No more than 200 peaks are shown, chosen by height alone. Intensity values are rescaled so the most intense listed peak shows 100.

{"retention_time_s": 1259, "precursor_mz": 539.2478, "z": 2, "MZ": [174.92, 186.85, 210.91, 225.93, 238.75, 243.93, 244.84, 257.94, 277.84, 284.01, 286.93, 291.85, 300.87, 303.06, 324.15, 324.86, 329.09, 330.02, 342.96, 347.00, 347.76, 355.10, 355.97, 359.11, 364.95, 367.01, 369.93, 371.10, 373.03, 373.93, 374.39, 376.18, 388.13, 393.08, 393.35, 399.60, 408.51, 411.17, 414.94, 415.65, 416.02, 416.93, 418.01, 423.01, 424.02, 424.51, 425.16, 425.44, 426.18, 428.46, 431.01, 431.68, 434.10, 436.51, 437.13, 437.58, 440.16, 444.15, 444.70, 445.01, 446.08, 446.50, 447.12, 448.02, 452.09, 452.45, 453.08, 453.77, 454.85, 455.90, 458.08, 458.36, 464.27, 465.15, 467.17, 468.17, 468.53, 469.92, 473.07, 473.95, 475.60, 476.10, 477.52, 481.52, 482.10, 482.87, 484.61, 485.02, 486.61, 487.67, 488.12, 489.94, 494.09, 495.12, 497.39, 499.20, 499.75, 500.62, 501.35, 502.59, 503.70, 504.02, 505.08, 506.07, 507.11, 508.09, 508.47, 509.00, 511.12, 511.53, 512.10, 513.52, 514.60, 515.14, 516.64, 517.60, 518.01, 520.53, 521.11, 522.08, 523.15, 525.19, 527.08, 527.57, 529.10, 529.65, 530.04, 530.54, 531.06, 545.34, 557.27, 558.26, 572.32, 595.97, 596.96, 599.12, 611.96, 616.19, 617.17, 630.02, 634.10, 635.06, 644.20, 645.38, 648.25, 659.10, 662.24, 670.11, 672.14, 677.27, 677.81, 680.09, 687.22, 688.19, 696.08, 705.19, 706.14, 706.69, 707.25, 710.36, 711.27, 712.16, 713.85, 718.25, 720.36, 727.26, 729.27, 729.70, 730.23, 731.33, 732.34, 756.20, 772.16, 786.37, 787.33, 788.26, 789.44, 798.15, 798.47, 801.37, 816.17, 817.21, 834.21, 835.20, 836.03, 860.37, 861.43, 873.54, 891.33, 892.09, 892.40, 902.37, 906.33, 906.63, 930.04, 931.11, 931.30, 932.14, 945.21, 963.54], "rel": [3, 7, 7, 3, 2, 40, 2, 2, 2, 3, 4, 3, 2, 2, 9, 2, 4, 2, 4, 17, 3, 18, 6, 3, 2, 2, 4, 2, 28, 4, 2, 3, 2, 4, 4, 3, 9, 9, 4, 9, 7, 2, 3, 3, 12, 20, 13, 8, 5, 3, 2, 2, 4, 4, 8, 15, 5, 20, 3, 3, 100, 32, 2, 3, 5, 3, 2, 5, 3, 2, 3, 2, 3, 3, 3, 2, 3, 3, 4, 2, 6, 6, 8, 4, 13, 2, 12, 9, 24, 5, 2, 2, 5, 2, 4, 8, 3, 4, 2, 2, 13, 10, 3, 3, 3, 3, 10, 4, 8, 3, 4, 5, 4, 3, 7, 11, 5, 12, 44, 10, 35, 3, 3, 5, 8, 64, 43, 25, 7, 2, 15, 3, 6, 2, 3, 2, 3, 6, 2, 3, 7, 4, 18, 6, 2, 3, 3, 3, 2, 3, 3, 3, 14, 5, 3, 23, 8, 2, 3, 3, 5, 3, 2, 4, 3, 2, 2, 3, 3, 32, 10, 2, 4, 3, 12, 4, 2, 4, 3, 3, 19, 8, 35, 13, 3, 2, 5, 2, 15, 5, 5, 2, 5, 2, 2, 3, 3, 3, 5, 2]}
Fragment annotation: y2 +PK 243.93, y3 +E 373.03, y4 +A 444.15, y5 +L 557.27, y6 +S 644.20, y7 +S 731.33, y8 +C[Carbamidomethyl] 891.33, y8²⁺ 446.08, y9²⁺ +D 503.70, b3 +ADC[Carbamidomethyl] 347.00, b4 +S 434.10, b5 +S 521.11, b7 +LA 705.19, b8 +E 834.21, b9 +P 931.30, y3-H2O 355.10, b4-H2O 416.02, b6-H2O 616.19, b7-H2O 687.22, b8-H2O 816.17, prec-H2O²⁺ 530.04, y3-H2O iso1 355.97, y3 iso1 373.93, b4-H2O iso1 416.93, b5 iso1 522.08, y5 iso1 558.26, b6-H2O iso1 617.17, y6 iso1 645.38, b7-H2O iso1 688.19, b7 iso1 706.14, y7 iso1 732.34, b8-H2O iso1 817.21, b8 iso1 835.20
Interpretation: ADC[Carbamidomethyl]SSLAEPK - 0.99
Modified residues: carbamidomethylation on C3; Chemical formula: C43H72N12O18S; Theoretical neutral mass: 1076.4808 Da; Error: +0.2 ppm; Specificity: one end was not made by the enzyme; Stretches of unproven order: none

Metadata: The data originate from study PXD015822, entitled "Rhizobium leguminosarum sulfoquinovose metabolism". Origin (species): Rhizobium cf. leguminosarum. Protease: trypsin. Spectra from LTQ Orbitrap Elite, fragmentation method CID. MS2 resolution: low (0.5 m/z tolerance).